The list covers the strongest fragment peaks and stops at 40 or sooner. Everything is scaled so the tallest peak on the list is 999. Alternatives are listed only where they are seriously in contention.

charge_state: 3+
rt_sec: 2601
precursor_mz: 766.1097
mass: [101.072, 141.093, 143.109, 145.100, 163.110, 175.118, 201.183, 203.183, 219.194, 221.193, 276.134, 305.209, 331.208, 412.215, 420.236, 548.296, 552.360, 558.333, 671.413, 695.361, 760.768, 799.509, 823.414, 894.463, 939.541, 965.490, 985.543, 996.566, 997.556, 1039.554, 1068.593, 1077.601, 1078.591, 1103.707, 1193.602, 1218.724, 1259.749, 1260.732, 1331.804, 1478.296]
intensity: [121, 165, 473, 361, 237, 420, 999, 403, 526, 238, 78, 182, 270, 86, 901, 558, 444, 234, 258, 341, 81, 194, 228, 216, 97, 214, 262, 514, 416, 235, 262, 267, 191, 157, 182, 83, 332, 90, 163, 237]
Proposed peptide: [iTRAQ8plex]-DQFQAALDK[iTRAQ8plex]INIGVR
P(correct): 99%
Monoisotopic mass: 2295.3160 Da; Bond coverage: 12 of 14; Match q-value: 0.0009; Neutral mass: 2295.307 Da; Order taken from the database: N11-I12, G13-V14
Fragment annotation:
y1 175.12
y3 331.21
y5 558.33
y6 671.41
y7 1103.71
y7 2+ 552.36
y8 1218.72
y9 1331.80
b1 420.24
b2 548.30
b3 695.36
b4 823.41
b5 894.46
b6 965.49
b7 1078.59
b8 1193.60
int QF 276.13
imm Q 101.07
tag ion 305.21

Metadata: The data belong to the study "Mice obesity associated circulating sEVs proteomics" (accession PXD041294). Experimental condition: organism: Mus musculus; strain: C57BL/6; material: circulating small extracellular vesicles from blood; extract: ultracentrifugation-purified small extracellular vesicles, tryptic peptides; diet: control diet and high fat diet samples mixed (iTRAQ). Enzyme used for proteolysis: trypsin. Acquisition was done on Q Exactive.